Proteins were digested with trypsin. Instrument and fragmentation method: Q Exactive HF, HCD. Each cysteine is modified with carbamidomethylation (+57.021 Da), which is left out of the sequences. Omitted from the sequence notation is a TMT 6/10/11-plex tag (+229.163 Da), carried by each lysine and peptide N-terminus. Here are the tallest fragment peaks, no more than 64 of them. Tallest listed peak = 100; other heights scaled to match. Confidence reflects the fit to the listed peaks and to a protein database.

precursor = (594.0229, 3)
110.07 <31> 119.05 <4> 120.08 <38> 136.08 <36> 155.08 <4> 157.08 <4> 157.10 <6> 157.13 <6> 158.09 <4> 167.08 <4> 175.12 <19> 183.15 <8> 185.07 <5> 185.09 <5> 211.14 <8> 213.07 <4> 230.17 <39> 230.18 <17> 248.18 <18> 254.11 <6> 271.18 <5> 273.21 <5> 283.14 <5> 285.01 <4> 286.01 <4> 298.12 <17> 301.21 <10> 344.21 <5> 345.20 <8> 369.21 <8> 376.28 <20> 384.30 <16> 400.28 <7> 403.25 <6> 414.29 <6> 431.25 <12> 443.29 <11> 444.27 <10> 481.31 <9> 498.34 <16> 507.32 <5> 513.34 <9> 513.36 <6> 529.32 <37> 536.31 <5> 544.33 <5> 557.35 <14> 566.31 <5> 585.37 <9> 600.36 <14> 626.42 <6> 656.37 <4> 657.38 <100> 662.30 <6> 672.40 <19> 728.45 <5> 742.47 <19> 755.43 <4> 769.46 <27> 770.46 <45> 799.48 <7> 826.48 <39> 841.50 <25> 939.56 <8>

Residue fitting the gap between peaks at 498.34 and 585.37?
Taking the difference yields 87.03, in agreement with serine (S), residue mass 87.03.

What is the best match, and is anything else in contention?
  ALDAGLALGPSSPLLR: 0.99

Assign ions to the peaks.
{"657.38": "b5", "770.46": "b6", "230.17": "cleaved tag", "826.48": "y8", "529.32": "b3", "769.46": "y7", "841.50": "b7", "742.47": "a6", "175.12": "y1", "672.40": "y6", "498.34": "y4", "600.36": "b4", "301.21": "b1", "585.37": "y5", "481.31": "y4-NH3", "211.14": "int(PL)", "939.56": "y9", "183.15": "int(PL-CO)", "414.29": "b2", "157.10": "int(PS-CO)", "185.09": "int(PS)", "273.21": "a1", "271.18": "y2-NH3", "155.08": "int(GP)", "167.08": "int(PS-H2O)", "158.09": "y1-NH3"}

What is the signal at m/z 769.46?
Peak at m/z 769.46, assigned y7: the last 7 residues (PSSPLLR), charge 1+.